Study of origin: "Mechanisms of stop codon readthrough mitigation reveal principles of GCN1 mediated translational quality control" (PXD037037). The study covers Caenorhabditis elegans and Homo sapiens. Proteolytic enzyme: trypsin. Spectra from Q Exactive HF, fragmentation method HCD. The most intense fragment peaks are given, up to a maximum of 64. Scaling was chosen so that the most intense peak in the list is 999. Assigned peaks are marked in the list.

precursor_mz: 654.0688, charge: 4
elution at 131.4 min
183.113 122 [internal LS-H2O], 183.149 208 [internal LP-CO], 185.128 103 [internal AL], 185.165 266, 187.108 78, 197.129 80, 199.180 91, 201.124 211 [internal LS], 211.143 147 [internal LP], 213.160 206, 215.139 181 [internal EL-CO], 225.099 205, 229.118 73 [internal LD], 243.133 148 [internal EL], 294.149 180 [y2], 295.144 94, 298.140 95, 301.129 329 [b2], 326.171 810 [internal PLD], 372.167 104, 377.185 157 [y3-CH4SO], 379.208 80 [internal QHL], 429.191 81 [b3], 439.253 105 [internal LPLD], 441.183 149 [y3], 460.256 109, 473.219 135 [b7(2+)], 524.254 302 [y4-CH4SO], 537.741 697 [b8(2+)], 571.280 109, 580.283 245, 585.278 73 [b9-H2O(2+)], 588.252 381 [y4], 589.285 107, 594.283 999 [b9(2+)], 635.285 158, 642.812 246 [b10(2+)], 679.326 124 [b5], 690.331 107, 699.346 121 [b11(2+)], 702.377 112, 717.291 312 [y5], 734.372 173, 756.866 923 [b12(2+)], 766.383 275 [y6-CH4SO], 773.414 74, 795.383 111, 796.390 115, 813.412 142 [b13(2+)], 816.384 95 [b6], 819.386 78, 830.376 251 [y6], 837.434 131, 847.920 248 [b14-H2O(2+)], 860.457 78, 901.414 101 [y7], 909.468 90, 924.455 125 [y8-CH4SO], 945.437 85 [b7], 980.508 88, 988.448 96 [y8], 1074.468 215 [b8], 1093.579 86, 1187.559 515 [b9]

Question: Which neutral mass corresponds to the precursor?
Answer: 2612.246 Da, obtained as 4 × (m/z − 1.00728).

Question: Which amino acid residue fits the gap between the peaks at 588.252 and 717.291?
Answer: The two peaks differ by 129.039; this matches glutamate (E), residue mass 129.043.

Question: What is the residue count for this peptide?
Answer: 21 amino acid residues.

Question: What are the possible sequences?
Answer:
1. YHQHLHEELPLDLSALEFM[+15.9949]M[+15.9949]K	0.99

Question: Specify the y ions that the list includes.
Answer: y2, y3, y4, y5, y6, y7 and y8.

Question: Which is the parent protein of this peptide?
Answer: ABC transporter domain-containing protein (abcf-2, G5EFG4, Caenorhabditis elegans), residues 463 to 483; the same sequence is also encoded elsewhere (other genes: 1).

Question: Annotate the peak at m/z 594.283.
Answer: The signal at m/z 594.283 corresponds to b9(2+), namely the first 9 residues (YHQHLHEEL), charge 2+.

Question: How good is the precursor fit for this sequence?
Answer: Referenced to the computed m/z of 654.0674, the error is +2.2 ppm.